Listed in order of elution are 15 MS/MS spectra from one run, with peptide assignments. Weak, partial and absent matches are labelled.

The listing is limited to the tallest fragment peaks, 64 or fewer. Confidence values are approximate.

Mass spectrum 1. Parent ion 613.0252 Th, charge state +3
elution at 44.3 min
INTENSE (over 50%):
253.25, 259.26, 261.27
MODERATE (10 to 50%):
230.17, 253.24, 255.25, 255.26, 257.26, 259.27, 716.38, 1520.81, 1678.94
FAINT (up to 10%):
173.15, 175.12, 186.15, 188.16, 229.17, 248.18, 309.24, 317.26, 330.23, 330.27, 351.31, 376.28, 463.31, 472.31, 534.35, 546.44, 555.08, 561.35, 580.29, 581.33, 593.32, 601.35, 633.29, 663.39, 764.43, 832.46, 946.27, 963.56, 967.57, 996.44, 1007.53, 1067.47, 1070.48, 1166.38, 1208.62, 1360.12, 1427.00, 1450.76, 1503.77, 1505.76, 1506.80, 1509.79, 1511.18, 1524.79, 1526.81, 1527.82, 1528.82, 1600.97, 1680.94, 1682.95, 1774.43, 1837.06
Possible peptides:
#1 NK[+229.1629]EDK[+229.1629]TEASK[+229.1629] (90%)
Matched peaks:
230.17  whole tag
716.38  b4
376.28  y1
534.35  y3
1837.06  prec
764.43  y5
463.31  y2
663.39  y4
472.31  b2
561.35  y6++
601.35  b3

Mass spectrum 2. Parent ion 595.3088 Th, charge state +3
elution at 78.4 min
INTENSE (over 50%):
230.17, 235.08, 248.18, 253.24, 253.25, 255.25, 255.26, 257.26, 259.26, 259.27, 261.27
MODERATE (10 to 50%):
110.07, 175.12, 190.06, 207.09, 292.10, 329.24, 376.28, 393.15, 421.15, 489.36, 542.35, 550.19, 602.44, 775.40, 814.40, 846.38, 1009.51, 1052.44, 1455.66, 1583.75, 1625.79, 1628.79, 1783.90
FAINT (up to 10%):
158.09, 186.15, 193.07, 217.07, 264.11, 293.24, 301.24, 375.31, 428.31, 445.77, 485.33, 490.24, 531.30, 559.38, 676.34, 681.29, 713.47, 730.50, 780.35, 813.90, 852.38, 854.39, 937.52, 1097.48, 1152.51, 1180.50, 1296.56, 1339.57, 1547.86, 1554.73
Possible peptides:
#1 [+229.1629]-VVGGQTTDVSVGGNSR with a sodium ion in place of a proton (+21.982 Da) (unlocalised) (40%)
#2 other (60%)
Matched peaks:
230.17  whole tag
175.12  y1
775.40  y8
1009.51  b8
1783.90  prec
329.24  b1
542.35  b4
301.24  a1
428.31  b2
490.24  y5
676.34  y7
158.09  y1-NH3
1097.48  y11-NH3
485.33  b3

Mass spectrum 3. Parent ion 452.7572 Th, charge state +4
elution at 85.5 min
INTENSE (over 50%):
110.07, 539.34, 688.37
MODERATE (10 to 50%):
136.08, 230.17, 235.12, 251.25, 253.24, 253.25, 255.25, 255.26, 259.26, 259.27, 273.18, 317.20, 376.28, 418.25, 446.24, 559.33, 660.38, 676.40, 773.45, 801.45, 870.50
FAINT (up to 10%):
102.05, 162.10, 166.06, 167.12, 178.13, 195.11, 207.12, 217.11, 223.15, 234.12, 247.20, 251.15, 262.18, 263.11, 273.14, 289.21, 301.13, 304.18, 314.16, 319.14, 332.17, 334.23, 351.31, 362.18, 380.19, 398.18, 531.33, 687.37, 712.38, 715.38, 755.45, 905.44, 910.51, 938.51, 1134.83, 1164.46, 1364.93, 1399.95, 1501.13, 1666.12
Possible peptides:
#1 [+229.1629]-SELELHPPHYK[+229.1629] (99%)
Matched peaks:
110.07  H immonium
688.37  b4
539.34  y2
446.24  b2
676.40  y3
376.28  y1
773.45  y4
801.45  b5
230.17  whole tag
559.33  b3
870.50  y5
136.08  Y immonium
235.12  int HP
418.25  a2
317.20  b1
660.38  a4
102.05  E immonium
531.33  a3
207.12  int HP-CO
938.51  b6
251.15  int LH
332.17  int HPP
301.13  int HY
362.18  int ELH-H2O
167.12  int PP-CO
289.21  a1
195.11  int PP
273.14  int HY-CO
910.51  a6
223.15  int LH-CO
380.19  int ELH
398.18  int PHY

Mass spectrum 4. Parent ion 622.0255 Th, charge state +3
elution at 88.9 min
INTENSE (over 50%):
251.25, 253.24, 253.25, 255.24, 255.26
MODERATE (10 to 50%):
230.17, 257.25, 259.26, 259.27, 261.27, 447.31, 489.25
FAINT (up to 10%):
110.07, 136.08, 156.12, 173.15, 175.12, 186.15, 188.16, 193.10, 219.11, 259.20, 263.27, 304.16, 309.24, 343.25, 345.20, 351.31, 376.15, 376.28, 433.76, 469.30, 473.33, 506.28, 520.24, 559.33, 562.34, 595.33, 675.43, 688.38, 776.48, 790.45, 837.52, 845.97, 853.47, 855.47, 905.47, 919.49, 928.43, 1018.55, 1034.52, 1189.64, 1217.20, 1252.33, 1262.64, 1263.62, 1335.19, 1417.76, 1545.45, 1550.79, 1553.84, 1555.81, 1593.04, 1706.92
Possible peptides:
#1 [+229.1629]-GSN[+0.9840]K[+229.1629]IDDIDAK[+229.1629] (85%)
#2 other (15%)
Matched peaks:
230.17  whole tag
447.31  y2
489.25  b3
376.28  y1
1417.76  b9
595.33  b7++
675.43  y4
790.45  y5
562.34  y3
905.47  y6
1189.64  b7
259.20  a1
1018.55  y7

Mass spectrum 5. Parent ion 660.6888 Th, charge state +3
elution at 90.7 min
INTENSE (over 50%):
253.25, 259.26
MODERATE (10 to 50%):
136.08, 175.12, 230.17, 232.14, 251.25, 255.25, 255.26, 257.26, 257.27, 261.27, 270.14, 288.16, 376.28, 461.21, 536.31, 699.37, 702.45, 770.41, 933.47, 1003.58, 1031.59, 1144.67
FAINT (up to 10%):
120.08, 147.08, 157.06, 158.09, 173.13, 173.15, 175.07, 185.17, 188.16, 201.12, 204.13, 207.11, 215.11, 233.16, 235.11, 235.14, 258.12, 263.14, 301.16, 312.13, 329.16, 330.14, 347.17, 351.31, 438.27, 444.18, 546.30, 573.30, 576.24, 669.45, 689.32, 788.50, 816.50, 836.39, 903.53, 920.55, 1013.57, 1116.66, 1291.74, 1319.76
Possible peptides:
#1 [+229.1629]-K[+229.1629]DNSQLFIN[+0.9840]NN[+0.9840]GR (98%)
Matched peaks:
232.14  y2
230.17  whole tag
1031.59  b5
461.21  y4
702.45  b2
175.12  y1
1144.67  b6
347.17  y3
903.53  b4
120.08  F immonium
158.09  y1-NH3
215.11  y2-NH3
689.32  y6
330.14  y3-NH3
816.50  b3
576.24  y5
836.39  y7
444.18  y4-NH3
1291.74  b7
1013.57  b5-H2O
329.16  y3-H2O
788.50  a3

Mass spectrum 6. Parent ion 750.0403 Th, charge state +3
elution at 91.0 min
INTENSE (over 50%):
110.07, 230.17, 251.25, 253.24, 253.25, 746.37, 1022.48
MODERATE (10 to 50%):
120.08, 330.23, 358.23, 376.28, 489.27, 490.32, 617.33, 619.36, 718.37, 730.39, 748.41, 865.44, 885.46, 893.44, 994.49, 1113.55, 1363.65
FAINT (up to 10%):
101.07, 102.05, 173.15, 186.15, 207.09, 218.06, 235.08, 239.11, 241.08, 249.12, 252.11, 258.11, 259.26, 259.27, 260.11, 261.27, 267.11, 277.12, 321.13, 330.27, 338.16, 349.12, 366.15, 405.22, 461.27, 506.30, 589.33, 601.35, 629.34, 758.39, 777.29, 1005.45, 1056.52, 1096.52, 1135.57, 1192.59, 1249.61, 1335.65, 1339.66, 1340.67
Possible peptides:
#1 [+229.1629]-QMQEFEIGGNHEENK[+229.1629] (75%)
#2 other (25%)
Matched peaks:
230.17  whole tag
746.37  b4
110.07  H immonium
1022.48  b6
748.41  y4
619.36  y3
358.23  b1
893.44  b5
617.33  b3
120.08  F immonium
489.27  b2
490.32  y2
994.49  a6
376.28  y1
718.37  a4
330.23  a1
865.44  a5
885.46  y5
1113.55  y8
1363.65  b10
730.39  y4-H2O
1135.57  b7
102.05  E immonium
1249.61  b9
1192.59  b8
267.11  int HE
589.33  a3
239.11  int HE-CO
277.12  int EF
260.11  int MQ
461.27  a2
601.35  y3-H2O
1335.65  a10
1096.52  y8-NH3
252.11  int NH
366.15  int GGNH
249.12  int EF-CO
1005.45  b6-NH3
1056.52  y7
258.11  int QE
101.07  Q immonium

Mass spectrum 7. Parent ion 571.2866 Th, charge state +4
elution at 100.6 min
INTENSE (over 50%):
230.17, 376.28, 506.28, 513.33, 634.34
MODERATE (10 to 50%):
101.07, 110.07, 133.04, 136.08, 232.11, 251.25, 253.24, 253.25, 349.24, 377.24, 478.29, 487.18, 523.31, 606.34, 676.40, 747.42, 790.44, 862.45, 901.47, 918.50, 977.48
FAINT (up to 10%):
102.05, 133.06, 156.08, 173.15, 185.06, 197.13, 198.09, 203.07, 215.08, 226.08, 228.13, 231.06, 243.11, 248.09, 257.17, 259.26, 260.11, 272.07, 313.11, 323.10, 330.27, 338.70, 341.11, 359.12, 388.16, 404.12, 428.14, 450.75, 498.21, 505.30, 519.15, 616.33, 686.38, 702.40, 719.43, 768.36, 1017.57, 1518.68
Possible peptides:
#1 [+229.1629]-FEQIDN[+0.9840]QC[+57.0215]VQNYHK[+229.1629] (98%)
Matched peaks:
634.34  b3
506.28  b2
376.28  y1
230.17  whole tag
513.33  y2
377.24  b1
606.34  a3
790.44  y4
676.40  y3
901.47  y5-NH3
478.29  a2
232.11  int C[+57.0215]V-CO
101.07  Q immonium
349.24  a1
862.45  b5
918.50  y5
110.07  H immonium
747.42  b4
133.04  C(cam) immonium
977.48  b6
136.08  Y immonium
257.17  y2++
1017.57  y6
616.33  b3-H2O
359.12  int DN[+0.9840]Q
231.06  int DN[+0.9840]
260.11  int C[+57.0215]V
243.11  int QN
768.36  y10++
228.13  int VQ
203.07  int DN[+0.9840]-CO
388.16  int QC[+57.0215]V
102.05  E immonium
519.15  int DN[+0.9840]QC[+57.0215]
404.12  int N[+0.9840]QC[+57.0215]
719.43  a4
1518.68  y10-NH3
338.70  y3++

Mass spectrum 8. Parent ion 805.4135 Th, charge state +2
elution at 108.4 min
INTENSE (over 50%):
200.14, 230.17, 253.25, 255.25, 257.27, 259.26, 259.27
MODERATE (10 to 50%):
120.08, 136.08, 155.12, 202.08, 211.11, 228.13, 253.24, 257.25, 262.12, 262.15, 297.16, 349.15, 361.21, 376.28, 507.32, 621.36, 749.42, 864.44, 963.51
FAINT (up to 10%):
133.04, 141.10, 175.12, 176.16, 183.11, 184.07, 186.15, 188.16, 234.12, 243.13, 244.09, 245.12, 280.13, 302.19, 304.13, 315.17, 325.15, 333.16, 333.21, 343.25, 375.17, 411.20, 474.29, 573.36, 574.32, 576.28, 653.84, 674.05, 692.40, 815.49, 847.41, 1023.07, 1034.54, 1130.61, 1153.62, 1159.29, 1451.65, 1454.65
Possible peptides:
#1 NLSNFAVDGANMK[+229.1629] (99%)
Matched peaks:
230.17  whole tag
200.14  a2
376.28  y1
864.44  y6
228.13  b2
749.42  y5
297.16  b3-H2O
621.36  y3
120.08  F immonium
507.32  y2
963.51  y7
211.11  b2-NH3
349.15  int SNF
692.40  y4
315.17  b3
333.16  int NFA
576.28  b5
411.20  b4-H2O
847.41  y6-NH3
244.09  int DGA
1034.54  y8

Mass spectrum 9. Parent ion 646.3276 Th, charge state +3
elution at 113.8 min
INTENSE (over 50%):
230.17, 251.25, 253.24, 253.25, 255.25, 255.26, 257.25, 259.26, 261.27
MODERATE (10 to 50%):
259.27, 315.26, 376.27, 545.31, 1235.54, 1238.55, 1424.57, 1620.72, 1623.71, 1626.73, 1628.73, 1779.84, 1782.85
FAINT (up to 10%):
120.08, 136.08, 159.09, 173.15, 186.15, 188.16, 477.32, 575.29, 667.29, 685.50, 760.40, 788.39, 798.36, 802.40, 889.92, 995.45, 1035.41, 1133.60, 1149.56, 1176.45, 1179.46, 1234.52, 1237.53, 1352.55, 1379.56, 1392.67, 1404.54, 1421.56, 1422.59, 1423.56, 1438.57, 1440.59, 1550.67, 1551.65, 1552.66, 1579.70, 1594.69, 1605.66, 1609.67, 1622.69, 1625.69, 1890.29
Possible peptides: unassigned

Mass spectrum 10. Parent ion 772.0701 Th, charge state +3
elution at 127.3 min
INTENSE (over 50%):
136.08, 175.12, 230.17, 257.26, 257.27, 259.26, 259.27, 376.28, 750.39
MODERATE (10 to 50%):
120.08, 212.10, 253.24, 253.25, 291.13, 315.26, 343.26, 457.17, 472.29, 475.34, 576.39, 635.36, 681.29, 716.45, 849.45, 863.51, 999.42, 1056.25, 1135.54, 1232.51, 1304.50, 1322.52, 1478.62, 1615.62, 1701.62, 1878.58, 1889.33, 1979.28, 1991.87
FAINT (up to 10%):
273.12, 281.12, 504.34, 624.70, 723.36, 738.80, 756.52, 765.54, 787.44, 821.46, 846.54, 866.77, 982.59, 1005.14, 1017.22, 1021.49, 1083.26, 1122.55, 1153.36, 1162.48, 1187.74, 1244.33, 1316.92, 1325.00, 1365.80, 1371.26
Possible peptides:
#1 [+229.1629]-IEYDVN[+0.9840]GNPNSFGTTVK[+229.1629] (85%)
#2 other (15%)
Matched peaks:
750.39  b4
230.17  whole tag
136.08  Y immonium
376.28  y1
1135.54  b8
120.08  F immonium
475.34  y2
849.45  b5
576.39  y3
343.26  b1
472.29  b2
716.45  y5-H2O
863.51  y6-H2O
315.26  a1
635.36  b3
821.46  a5
1021.49  b7

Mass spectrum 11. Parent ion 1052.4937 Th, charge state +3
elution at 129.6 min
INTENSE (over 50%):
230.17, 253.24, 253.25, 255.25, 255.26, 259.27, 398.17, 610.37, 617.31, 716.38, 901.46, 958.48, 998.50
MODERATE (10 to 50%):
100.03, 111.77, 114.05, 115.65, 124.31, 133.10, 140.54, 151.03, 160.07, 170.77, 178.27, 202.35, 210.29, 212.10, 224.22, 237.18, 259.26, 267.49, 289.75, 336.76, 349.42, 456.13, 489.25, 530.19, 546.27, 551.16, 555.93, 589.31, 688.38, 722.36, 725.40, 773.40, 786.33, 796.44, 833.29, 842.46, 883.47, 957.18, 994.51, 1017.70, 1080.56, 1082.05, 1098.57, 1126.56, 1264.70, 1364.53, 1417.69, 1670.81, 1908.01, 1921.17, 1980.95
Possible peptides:
#1 [+229.1629]-N[+0.9840]GSGAVGQGPAPGGADC[+57.0215]EMTLDSADFSK[+229.1629] (85%)
#2 other (15%)
Matched peaks:
716.38  b6
958.48  b9
617.31  b5
998.50  y7
230.17  whole tag
398.17  int PGGAD
901.46  b8
610.37  y3
1126.56  b11
589.31  a5
883.47  y6
688.38  a6
796.44  y5
1098.57  a11
773.40  b7
725.40  y4
489.25  b3
546.27  b4
212.10  int PGG

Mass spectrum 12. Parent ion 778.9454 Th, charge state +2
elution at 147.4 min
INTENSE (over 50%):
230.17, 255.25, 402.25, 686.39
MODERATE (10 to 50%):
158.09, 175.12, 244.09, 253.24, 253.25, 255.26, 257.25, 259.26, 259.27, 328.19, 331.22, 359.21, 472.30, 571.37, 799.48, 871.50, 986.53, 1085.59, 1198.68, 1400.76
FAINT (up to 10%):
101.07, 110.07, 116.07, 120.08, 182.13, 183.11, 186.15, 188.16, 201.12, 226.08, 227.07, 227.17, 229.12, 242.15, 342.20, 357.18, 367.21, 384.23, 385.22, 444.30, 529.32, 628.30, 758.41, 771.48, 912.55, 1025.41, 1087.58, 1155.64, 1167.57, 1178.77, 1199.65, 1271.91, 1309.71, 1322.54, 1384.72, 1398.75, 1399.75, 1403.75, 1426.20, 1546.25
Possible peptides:
#1 [+229.1629]-ELVDILQN[+0.9840]QVR (99%)
Matched peaks:
686.39  b4
230.17  whole tag
402.25  y3
871.50  y7
359.21  b1
175.12  y1
799.48  b5
472.30  b2
331.22  a1
986.53  y8
328.19  int LVD
1198.68  y10
571.37  b3
244.09  int QN[+0.9840]
158.09  y1-NH3
1085.59  y9
912.55  b6
444.30  a2
242.15  int LQ
1155.64  b8
101.07  Q immonium
385.22  y3-NH3
342.20  int DIL
357.18  int LQN[+0.9840]
758.41  y6
227.17  int IL
229.12  int DI
384.23  y3-H2O
628.30  y5-NH3
201.12  int DI-CO
771.48  a5

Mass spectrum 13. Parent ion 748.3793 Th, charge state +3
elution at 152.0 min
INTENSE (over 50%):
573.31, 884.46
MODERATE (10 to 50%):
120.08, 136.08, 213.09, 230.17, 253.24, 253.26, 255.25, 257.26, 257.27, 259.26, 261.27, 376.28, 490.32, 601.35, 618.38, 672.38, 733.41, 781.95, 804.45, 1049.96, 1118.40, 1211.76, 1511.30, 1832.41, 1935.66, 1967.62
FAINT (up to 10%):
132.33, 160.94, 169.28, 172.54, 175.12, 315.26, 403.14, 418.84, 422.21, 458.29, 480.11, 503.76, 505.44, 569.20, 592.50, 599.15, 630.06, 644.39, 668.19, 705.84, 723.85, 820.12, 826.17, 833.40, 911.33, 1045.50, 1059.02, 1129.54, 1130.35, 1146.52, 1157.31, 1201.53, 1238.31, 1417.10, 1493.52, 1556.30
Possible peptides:
#1 [+229.1629]-LDDVPDMNYFADQNK[+229.1629] (90%)
Matched peaks:
573.31  b3
884.46  b6
672.38  b4
136.08  Y immonium
230.17  whole tag
120.08  F immonium
490.32  y2
376.28  y1
601.35  y3-NH3
213.09  int PD
733.41  y4
804.45  y5
618.38  y3
458.29  b2
1129.54  b8
644.39  a4
315.26  a1

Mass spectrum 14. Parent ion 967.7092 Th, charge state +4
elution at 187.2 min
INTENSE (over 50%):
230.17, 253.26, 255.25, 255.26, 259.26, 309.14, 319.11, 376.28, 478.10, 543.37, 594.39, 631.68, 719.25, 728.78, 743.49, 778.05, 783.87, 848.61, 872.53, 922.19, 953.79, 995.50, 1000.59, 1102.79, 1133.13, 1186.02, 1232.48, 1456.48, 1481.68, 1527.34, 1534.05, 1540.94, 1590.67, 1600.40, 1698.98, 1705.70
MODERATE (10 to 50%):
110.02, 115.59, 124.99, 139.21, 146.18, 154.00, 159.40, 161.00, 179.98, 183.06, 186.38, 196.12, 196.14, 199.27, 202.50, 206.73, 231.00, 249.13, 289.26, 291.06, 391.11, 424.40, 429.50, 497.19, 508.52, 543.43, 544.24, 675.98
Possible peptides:
#1 [+229.1629]-LLSLSEQQLVDC[+57.0215]SGDYGNEGC[+57.0215]NGGLM[+15.9949]DDAFK[+229.1629] with an M+1 precursor (50%)
#2 [+229.1629]-LLSLSEQQLVDC[+57.0215]SGDYGNEGC[+57.0215]N[+0.9840]GGLM[+15.9949]DDAFK[+229.1629] (5%)
#3 other (45%)
Deamidation and a 13C precursor both add about 1 Da.
Matched peaks for the leading candidate:
376.28  y1
230.17  whole tag
543.37  b3
1000.59  b7
872.53  b6
743.49  b5
594.39  y3

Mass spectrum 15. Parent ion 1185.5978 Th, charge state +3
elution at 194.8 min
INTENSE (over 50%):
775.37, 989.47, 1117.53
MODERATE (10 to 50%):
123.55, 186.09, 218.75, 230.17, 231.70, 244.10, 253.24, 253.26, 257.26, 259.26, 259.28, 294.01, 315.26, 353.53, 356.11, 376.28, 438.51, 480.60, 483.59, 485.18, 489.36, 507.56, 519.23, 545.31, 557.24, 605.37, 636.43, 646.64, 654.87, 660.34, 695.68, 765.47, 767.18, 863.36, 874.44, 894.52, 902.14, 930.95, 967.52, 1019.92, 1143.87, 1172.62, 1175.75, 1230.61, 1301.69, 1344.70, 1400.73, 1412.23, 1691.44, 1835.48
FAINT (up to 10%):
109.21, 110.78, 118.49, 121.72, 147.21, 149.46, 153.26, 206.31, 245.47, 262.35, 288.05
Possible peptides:
#1 [+229.1629]-LSDDDVDQLLQGQEDAQGNINYEEFIK[+229.1629] (90%)
Matched peaks:
1117.53  b8
775.37  b5
989.47  b7
1230.61  b9
376.28  y1
874.44  b6
230.17  whole tag
660.34  b4
894.52  y5
545.31  b3
489.36  y2
636.43  y3
765.47  y4
315.26  a1

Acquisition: Sample: Mytilus galloprovincialis. The study tests how two cryoprotectants, dimethyl sulfoxide and ethylene glycol, affect Mediterranean mussel oocytes, either alone with flash freezing or followed by monitored slow freezing, against seawater controls. Oocytes from four females were split into five treatments. The 20 samples were TMT-labelled and pooled, so each run holds a mix of conditions. Conditions of this sample: material: oocytes; multiplexed conditions: seawater control, DMSO 1.5 M, ethylene glycol 1.5 M, each cryoprotectant with flash freezing or monitored slow freezing; fraction: 3. Protein cleavage by trypsin. For these measurements the instrument was LTQ Orbitrap Elite.